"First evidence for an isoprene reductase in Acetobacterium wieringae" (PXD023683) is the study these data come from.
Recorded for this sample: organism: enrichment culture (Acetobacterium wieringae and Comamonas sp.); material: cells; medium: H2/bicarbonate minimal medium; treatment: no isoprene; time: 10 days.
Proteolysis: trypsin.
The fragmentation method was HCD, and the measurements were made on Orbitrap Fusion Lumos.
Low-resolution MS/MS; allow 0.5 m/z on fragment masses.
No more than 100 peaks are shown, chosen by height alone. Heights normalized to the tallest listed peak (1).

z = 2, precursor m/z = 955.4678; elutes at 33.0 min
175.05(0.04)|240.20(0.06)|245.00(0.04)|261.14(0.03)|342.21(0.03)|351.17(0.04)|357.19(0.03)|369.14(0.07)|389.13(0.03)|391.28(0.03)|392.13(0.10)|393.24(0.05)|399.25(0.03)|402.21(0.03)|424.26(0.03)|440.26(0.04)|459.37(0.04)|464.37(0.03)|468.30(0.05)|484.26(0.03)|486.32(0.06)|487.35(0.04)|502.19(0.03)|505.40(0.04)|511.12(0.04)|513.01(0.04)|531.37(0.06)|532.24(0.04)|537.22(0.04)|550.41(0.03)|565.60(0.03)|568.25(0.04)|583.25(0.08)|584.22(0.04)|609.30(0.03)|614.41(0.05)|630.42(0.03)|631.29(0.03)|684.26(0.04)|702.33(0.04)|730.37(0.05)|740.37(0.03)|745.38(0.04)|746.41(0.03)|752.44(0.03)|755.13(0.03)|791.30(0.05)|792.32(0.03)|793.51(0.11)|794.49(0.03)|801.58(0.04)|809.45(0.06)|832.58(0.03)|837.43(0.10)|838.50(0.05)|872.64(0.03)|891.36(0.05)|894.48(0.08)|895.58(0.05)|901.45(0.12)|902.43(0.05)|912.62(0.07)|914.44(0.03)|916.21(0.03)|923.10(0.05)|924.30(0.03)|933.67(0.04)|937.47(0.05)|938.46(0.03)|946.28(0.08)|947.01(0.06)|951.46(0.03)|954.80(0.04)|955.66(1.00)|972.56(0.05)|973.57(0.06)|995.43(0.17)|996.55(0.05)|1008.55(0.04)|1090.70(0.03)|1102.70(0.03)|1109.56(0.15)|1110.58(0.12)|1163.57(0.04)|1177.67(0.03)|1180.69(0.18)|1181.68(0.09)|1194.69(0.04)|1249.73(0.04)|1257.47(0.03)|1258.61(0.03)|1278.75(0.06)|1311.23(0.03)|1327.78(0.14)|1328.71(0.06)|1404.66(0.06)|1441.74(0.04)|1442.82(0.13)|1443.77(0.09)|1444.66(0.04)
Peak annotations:
175.05	y1
402.21	y3
531.37	y4
630.42	y5
793.51	y6
894.48	y7
995.43	y8
1109.56	y9
1180.69	y10
1327.78	y11
1442.82	y12
240.20	b2
369.14	b3
468.30	b4
583.25	b5
730.37	b6
801.58	b7
351.17	b3-H2O
440.26	a4
702.33	a6
946.28	precursor-H2O(2+)
584.22	b5 isotope
794.49	y6 isotope
895.58	y7 isotope
996.55	y8 isotope
1110.58	y9 isotope
1181.68	y10 isotope
1328.71	y11 isotope
1443.77	y12 isotope
Interpretation: [Gln->pyro-Glu]-QKEVDFANTTYVEQVR
Probability: 0.99
Modifications: cyclisation to pyroglutamate on the N-terminus; Chemical formula: C84H128N22O29; Precursor mass error: -0.4 ppm; Explained intensity: 36%; Bonds covered: 13 of 15; Measured neutral mass: 1908.921 Da